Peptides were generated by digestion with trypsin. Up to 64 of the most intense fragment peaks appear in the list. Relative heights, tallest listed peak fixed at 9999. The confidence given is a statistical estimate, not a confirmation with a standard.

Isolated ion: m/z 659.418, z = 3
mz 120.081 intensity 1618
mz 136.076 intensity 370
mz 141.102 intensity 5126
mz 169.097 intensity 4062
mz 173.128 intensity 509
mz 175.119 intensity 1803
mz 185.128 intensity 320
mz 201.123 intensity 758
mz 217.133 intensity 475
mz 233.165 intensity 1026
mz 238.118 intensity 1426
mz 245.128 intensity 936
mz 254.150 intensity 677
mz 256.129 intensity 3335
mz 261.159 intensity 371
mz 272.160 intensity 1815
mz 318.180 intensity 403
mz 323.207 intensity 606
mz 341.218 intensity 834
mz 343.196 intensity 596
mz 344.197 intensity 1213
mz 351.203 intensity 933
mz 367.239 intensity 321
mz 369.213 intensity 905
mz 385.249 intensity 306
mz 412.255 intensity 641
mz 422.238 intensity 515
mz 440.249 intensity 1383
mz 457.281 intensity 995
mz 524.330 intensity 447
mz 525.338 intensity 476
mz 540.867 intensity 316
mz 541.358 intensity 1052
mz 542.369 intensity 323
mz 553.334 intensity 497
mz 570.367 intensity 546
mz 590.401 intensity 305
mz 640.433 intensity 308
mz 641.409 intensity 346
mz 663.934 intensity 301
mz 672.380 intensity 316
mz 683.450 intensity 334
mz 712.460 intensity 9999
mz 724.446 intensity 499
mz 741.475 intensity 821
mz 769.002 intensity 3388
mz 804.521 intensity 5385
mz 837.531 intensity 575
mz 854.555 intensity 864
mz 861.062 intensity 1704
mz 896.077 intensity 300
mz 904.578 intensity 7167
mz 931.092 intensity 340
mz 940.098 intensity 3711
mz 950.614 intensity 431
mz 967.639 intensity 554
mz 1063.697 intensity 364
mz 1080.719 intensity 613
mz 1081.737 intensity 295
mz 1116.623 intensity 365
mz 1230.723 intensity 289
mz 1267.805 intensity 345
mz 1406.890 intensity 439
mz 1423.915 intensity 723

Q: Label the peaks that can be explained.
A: y1 (175.119) | y4 (541.358) | y6 (741.475) | y7 (854.555) | y8 (967.639) | y9 (1080.719) | y9^2+ (540.867) | y10^2+ (590.401) | y11^2+ (663.934) | y12 (1423.915) | y12^2+ (712.460) | y13^2+ (769.002) | y14^2+ (804.521) | y15^2+ (861.062) | y16^2+ (904.578) | y17^2+ (940.098) | b2 (169.097) | b3 (256.129) | b4 (369.213) | b5 (440.249) | b6 (553.334) | y4-17 (524.330) | y6-17 (724.446) | y7-17 (837.531) | y8-17 (950.614) | y9-17 (1063.697) | y12-17 (1406.890) | y17-18^2+ (931.092) | b3-18 (238.118) | b4-18 (351.203) | b5-18 (422.238) | a2 (141.102) | a4 (341.218) | a5 (412.255) | a6 (525.338) | internal SL-28 (173.128) | internal LA (185.128) | internal SL (201.123) | internal PF-28 (217.133) | internal PF (245.128) | internal ASL-18 (254.150) | internal ASL (272.160) | internal ASLA (343.196) | internal PFV (344.197) | internal LPFV (457.281) | internal PFVLI (570.367) | internal PFVLIL (683.450) | immonium F (120.081)

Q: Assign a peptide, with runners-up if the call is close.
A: PASLALPFVLILTVPLRR (99%)

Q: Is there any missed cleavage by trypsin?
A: 1 missed: after R17.

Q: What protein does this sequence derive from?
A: Band 3 anion transport protein (Slc4a1, P04919), residues 872 to 889.

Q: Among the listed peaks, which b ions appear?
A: b2, b3, b4, b5 and b6.